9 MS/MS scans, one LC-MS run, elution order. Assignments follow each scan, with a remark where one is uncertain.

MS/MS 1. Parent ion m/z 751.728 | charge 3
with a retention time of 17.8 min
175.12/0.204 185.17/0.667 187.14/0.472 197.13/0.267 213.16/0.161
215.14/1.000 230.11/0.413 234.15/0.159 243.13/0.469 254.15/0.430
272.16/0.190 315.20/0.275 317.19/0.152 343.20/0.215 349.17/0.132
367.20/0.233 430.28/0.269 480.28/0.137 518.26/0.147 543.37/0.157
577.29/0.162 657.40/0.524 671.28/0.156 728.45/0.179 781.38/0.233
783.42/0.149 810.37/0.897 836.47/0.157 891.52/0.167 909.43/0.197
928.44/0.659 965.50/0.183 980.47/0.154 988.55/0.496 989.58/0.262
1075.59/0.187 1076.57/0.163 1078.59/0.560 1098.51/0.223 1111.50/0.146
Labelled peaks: {"b2": 215.14, "y6": 657.40, "y9": 988.55, "a2": 187.14, "b3-H2O": 254.15, "int TGA": 230.11, "a4": 315.20, "y4": 430.28, "b2-H2O": 197.13, "b4": 343.20, "y1": 175.12, "b3": 272.16, "y10": 1075.59, "y7": 728.45, "y5": 543.37, "y3": 317.19}
Rank 1: LTGALFSEDKDSPYANLIAAR with an M+1 precursor (confidence 99%)
Calculated monoisotopic mass: 2251.1485 Da
Matched intensity: 45%
Backbone bonds with an ion: 11 of 20
Order taken from the database: L1-T2, L5-D11, P13-Y14

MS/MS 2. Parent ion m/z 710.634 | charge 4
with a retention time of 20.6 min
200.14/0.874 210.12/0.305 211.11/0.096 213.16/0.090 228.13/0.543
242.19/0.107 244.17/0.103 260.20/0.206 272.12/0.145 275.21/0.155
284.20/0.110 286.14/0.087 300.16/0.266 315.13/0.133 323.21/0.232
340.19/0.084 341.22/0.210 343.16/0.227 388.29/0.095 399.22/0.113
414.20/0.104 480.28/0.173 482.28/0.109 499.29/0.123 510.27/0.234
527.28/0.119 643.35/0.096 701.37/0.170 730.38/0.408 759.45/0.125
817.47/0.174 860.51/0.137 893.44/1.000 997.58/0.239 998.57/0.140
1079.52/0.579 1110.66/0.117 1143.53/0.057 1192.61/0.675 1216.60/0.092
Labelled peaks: {"a3": 200.14, "b3": 228.13, "b3-H2O": 210.12, "y8": 997.58, "b4": 343.16, "int NIL": 341.22, "y2": 275.21, "int GVD": 272.12, "y7": 860.51, "y6": 759.45, "y8 2+": 499.29, "b6": 527.28, "y9": 1110.66, "int VDAL": 399.22, "int ALV": 284.20, "b5": 414.20, "y3": 388.29, "int VDA": 286.14}
Rank 1: AGVDALVLDSAHGHSANILHTLEEIKK with an M+1 precursor (confidence 90%)
Calculated monoisotopic mass: 2837.5036 Da
Matched intensity: 42%
Backbone bonds with an ion: 10 of 26
Protein: Inosine-5'-monophosphate dehydrogenase (guaB, P56088)
Order taken from the database: A1-V3, V7-I18, L22-E24

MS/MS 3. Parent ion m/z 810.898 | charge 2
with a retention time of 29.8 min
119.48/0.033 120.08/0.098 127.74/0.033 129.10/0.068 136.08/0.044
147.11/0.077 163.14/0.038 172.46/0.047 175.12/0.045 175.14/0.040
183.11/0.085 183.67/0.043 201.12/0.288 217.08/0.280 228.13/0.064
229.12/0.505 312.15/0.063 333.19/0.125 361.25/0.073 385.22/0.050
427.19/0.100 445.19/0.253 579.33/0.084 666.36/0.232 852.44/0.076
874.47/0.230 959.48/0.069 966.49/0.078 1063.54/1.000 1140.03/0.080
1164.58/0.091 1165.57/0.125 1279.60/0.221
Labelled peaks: {"y9": 1063.54, "b2": 229.12, "a2": 201.12, "int DT": 217.08, "int DIDT": 445.19, "y6": 666.36, "y11": 1279.60, "y3": 333.19, "Imm-F": 120.08, "y10": 1164.58, "y5": 579.33, "y8": 966.49, "y7": 852.44, "y1": 175.12}
Rank 1: IDIDTPNWSFVASR (confidence 90%)
Calculated monoisotopic mass: 1619.7944 Da
Matched intensity: 71%
Backbone bonds with an ion: 10 of 13
Protein: Ribonucleoside-diphosphate reductase subunit alpha (nrdA, P55982)
Order taken from the database: I1-D2, F10-V11, A12-S13

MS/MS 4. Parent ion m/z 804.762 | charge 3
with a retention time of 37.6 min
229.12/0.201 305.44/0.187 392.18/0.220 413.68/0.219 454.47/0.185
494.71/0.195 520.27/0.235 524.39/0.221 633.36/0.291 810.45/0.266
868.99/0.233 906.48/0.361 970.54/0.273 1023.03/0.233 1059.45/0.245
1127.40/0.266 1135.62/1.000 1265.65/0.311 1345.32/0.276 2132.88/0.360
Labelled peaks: {"y10": 1135.62, "b7": 906.48, "b5": 633.36, "y7": 810.45, "int YDL": 392.18}
Rank 1: KYDLILC(+57.02)LQEPDIHQIDGLK with an M+1 precursor (confidence 90%)
Calculated monoisotopic mass: 2410.2566 Da
Matched intensity: 37%
Backbone bonds with an ion: 4 of 19
Protein: Polyamine aminopropyltransferase (speE, A0A7K1P121)
Order taken from the database: K1-I5, L6-C7, L8-E10, P11-I13, H14-K20

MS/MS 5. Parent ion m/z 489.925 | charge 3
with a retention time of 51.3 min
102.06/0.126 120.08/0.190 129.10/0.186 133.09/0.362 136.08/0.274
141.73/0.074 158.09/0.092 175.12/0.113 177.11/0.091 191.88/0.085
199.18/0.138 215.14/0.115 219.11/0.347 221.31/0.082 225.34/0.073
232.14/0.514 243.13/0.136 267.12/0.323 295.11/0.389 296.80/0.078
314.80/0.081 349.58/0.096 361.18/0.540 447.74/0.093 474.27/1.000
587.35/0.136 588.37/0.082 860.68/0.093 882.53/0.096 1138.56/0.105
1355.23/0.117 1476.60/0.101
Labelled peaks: {"y4": 474.27, "y3": 361.18, "y2": 232.14, "b2": 295.11, "a2": 267.12, "Imm-Y": 136.08, "int LE": 243.13, "y5": 587.35, "Imm-E": 102.06, "int TI": 215.14, "y1": 175.12, "y1-NH3": 158.09}
Rank 1: YMLLEETILEGR with an M+1 precursor (confidence 99%)
Calculated monoisotopic mass: 1465.7487 Da
Matched intensity: 59%
Backbone bonds with an ion: 6 of 11
Order taken from the database: Y1-M2, L3-T7

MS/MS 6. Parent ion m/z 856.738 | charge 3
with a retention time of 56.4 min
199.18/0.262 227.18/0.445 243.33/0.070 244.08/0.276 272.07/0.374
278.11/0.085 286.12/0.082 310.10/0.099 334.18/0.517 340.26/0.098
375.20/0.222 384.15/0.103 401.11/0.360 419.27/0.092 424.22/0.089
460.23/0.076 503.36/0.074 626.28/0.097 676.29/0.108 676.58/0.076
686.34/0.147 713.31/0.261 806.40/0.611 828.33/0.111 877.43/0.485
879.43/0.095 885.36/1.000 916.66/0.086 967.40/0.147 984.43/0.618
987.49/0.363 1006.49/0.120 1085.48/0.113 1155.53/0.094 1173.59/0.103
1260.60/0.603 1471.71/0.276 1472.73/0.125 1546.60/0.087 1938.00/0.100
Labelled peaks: {"y8": 885.36, "y9": 984.43, "b3": 334.18, "y6": 713.31, "y9-NH3": 967.40, "y7": 828.33, "int PSQFTD": 676.29, "y5": 626.28, "y3": 424.22}
Rank 1: YGILPSQFTDYQGIVGDSSDNYK with an M+1 precursor (confidence 90%)
Calculated monoisotopic mass: 2566.1864 Da
Matched intensity: 32%
Backbone bonds with an ion: 7 of 22
Protein: DNA polymerase I (polA, P56105)
Order taken from the database: Y1-I3, L4-I14, S19-D20, N21-K23

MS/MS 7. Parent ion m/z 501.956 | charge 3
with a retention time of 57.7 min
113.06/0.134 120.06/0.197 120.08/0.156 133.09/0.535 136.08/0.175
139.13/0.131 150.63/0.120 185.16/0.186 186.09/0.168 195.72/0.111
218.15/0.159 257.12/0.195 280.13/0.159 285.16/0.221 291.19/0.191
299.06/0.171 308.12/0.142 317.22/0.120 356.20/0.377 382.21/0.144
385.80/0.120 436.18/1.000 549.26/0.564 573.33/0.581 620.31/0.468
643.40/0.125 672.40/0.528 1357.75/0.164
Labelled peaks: {"b3": 436.18, "y6": 573.33, "b4": 549.26, "y7": 672.40, "b5": 620.31, "int VAN": 285.16, "int ANA": 257.12, "Imm-Y": 136.08, "int AN": 186.09, "b13": 1357.75, "y2": 218.15, "a2": 280.13, "b2": 308.12, "y3": 317.22}
Rank 1: (+57.02)-SYQLAVIVANAVAK (confidence 75%)

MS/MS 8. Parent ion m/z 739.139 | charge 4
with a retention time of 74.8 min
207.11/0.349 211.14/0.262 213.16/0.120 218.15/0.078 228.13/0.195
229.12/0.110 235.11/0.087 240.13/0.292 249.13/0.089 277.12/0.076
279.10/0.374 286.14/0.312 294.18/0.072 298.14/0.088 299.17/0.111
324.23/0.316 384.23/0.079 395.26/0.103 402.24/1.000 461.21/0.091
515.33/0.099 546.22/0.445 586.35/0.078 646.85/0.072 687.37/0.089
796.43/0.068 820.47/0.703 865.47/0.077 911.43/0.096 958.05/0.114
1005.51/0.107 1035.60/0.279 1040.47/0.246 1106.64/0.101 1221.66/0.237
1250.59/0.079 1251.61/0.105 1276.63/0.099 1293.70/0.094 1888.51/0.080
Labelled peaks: {"y4": 402.24, "y8": 820.47, "b5-H2O": 546.22, "int YD": 279.10, "int SF-CO": 207.11, "int PIL": 324.23, "b3": 286.14, "y10": 1035.60, "int PI": 211.14, "b9": 1040.47, "y12": 1221.66, "int LN": 228.13, "int ALN": 299.17, "int DL": 229.12, "int PILA": 395.26, "y11": 1106.64, "y5": 515.33, "b8": 911.43, "int FE-CO": 249.13, "int SF": 235.11, "b11": 1250.59, "y4-H2O": 384.23, "y2": 218.15, "y6": 586.35, "int FE": 277.12, "y13 2+": 646.85}
Rank 1: EGVYDLSFEPILALNAN(+0.98)ASKPHALPSAK (confidence 90%)
Calculated monoisotopic mass: 2952.5233 Da
Matched intensity: 80%
Backbone bonds with an ion: 13 of 27
Protein: Aminopeptidase HP_1037 (HP_1037, O25681)
Order taken from the database: E1-V3, Y4-F8, P10-I11, L12-N15, S19-K20, P21-H22, P25-S26, A27-K28

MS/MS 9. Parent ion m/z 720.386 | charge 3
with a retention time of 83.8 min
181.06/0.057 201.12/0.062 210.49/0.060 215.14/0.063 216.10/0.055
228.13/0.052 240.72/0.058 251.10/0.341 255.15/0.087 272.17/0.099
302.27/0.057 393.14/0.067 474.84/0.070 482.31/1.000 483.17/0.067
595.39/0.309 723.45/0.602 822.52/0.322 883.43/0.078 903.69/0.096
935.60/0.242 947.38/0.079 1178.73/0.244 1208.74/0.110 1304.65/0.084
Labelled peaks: {"y4": 482.31, "y6": 723.45, "a2": 251.10, "y7": 822.52, "y5": 595.39, "y8": 935.60, "y2": 272.17, "y2-NH3": 255.15, "b3": 393.14, "int IS": 201.12, "int NT": 216.10, "int NI": 228.13}
Rank 1: DYNTDQNISGILVQLPLPR with an M+3 precursor (confidence 90%)
Calculated monoisotopic mass: 2155.1273 Da
Matched intensity: 74%
Backbone bonds with an ion: 7 of 18
Protein: Bifunctional protein FolD (folD, Q9ZLQ4)
Order taken from the database: D1-N3, T4-I11, P16-L17, P18-R19

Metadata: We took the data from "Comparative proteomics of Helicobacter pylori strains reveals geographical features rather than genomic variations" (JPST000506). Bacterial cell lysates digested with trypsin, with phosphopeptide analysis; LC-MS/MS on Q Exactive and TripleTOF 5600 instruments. Enzyme: trypsin.